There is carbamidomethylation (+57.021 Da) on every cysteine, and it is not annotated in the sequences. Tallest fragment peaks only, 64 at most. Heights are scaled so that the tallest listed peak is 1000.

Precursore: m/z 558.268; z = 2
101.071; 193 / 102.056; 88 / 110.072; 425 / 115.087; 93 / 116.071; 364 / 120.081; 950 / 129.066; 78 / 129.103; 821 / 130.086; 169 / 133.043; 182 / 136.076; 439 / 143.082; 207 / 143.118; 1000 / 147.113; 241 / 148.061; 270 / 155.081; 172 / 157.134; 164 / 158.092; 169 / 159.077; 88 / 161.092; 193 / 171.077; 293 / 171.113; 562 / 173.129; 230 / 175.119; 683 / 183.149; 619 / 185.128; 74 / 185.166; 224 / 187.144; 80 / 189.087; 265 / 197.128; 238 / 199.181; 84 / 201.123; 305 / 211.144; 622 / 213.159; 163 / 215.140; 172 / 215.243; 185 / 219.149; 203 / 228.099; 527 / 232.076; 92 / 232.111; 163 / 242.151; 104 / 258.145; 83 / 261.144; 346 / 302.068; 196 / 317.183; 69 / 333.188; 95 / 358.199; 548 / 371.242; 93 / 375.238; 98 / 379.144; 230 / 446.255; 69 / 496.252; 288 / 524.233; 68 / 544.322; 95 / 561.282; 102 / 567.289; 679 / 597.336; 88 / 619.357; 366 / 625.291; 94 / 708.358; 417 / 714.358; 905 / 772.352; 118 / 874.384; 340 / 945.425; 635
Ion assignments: y(1)+ at 175.119; y(3)+ at 333.188; y(4)+ at 496.252; y(5)+ at 567.289; y(6)+ at 714.358; y(7)+ at 874.384; y(8)+ at 945.425; b(2)+ at 171.113; b(3)+ at 242.151; y(1)-NH3+ at 158.092; a(2)+ at 143.118; int ACF at 379.144; imm F at 120.081; imm C(cam) at 133.043; imm Y at 136.076
Assignment: AVACFAYTGR (firm)
Modifications: only the fixed ones
Molecular formula: C49H74N14O14S
Calculated monoisotopic mass: 1114.5230 Da
Intensity explained: 40%
Bond coverage: 7 of 9
Neutral mass: 1114.521 Da
Cleavage: one end was not made by the enzyme

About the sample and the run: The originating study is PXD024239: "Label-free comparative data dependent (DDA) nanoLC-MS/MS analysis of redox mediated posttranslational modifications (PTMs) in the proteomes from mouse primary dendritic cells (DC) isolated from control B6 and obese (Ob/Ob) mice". Sample origin: Mus musculus. The study asks whether obesity and type 2 diabetes-like metabolic conditions increase glycation, glycoxidation and carbonylation of proteins in antigen presenting cells. Dendritic cells were isolated from leptin-deficient Ob/Ob mice and age-matched C57BL/6 controls in biological triplicates, and label-free bottom-up proteomics mapped redox-mediated post-translational modifications. For digestion, trypsin was used. Data acquired on Q Exactive HF.